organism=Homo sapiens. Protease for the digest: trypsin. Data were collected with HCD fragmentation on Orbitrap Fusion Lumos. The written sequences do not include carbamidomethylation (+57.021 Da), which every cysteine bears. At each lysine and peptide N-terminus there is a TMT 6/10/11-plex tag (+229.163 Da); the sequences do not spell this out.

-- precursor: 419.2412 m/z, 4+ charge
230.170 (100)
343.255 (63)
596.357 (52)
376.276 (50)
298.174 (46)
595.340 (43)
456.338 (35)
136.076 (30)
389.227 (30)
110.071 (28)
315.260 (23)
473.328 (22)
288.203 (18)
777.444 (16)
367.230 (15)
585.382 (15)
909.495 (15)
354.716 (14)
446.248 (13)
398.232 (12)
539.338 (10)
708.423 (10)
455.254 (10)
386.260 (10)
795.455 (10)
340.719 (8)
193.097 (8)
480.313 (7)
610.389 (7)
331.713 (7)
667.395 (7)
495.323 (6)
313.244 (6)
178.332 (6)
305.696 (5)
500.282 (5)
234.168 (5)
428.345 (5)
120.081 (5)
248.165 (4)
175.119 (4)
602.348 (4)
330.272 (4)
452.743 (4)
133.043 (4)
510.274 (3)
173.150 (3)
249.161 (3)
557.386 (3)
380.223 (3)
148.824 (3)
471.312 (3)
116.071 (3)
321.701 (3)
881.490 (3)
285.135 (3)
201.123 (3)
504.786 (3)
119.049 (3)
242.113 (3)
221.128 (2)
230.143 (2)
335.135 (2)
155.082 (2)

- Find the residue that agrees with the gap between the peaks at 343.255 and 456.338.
  A difference of 113.083 is observed; it matches leucine or isoleucine (L/I), residue mass 113.084.

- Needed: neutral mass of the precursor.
  1672.936 Da, i.e. (m/z − 1.00728) × 4.

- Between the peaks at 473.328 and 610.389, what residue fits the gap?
  Observed 137.061, residue mass 137.059, matched to histidine (H).

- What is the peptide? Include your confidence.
  LLEACTFHKP
ID confidence: 98%

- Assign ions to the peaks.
  110.071 imm H, 116.071 y1, 120.081 imm F, 133.043 imm C(cam), 230.170 intact tag, 305.696 y3²⁺, 315.260 a1, 343.255 b1, 428.345 a2, 456.338 b2, 473.328 y2, 557.386 a3, 585.382 b3, 610.389 y3
Apparently also in the isolation window: HLDLSNVAGYK [z=4] - 376.276 y1, 480.313 b2, 539.338 y2, 595.340 b3, 596.357 y3, 667.395 y4, 708.423 b4, 795.455 b5, 909.495 b6